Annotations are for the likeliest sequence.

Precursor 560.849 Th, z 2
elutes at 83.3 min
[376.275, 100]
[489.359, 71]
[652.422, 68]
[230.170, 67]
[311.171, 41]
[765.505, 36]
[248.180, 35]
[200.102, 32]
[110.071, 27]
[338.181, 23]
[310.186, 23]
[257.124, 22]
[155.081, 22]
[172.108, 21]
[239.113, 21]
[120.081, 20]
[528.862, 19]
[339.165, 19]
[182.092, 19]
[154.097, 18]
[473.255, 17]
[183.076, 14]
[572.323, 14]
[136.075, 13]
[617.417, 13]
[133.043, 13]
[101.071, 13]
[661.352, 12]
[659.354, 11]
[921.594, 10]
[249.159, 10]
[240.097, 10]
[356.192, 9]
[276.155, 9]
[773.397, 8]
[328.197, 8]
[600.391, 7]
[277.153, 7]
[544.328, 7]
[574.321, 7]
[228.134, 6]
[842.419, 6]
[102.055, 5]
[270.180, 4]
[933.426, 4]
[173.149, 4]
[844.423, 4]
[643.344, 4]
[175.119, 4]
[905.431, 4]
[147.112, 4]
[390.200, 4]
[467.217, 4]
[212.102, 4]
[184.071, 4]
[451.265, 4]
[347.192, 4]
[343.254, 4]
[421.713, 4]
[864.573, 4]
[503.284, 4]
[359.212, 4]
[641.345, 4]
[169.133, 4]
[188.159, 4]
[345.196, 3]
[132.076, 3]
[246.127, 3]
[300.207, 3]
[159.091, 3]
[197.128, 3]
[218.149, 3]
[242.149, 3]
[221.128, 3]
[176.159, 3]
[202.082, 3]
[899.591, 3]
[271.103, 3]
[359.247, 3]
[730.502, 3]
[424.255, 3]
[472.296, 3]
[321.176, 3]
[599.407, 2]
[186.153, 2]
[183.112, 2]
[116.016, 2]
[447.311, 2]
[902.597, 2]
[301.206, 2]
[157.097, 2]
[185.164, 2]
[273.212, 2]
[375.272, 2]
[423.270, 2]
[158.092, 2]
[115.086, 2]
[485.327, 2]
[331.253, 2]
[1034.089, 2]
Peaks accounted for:
a1: 101.071
imm. Y: 136.075
int GV: 157.097
a2: 172.108
b2-H2O: 182.092
b2-NH3: 183.076
b2: 200.102
int AGV: 228.134
intact tag: 230.170
b3-H2O: 239.113
b3-NH3: 240.097
int IY-CO: 249.159
b3: 257.124
int GVI: 270.180
int IY: 277.153
a4: 328.197
b4-H2O: 338.181
b4-NH3: 339.165
b4: 356.192
y1-NH3: 359.247
y1: 376.275
b5-H2O: 451.265
y2: 489.359
y3: 652.422
y4: 765.505
y5: 864.573
y6: 921.594
Top hit: QAGVIYLK(+229.16) 99%
Modified residues: a TMT 6/10/11-plex tag on K8; Molecular formula: C50[13C]4H90N11[15N]O13; Calculated mass: 1119.6855 Da; Bonds covered: 6 of 7; From protein: Importin-7 (Ipo7, Q9EPL8); Protein positions: 54-61; Neutral mass: 1119.683 Da

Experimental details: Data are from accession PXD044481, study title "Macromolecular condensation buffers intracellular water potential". Derived from Mus musculus. Conditions of this sample: material: primary lung fibroblasts; tmt channels: control, hypoosmotic, hyperosmotic, low temperature, high temperature (duplicates) mixed in one run. Proteolytic enzyme: trypsin. Acquired on Q Exactive with HCD.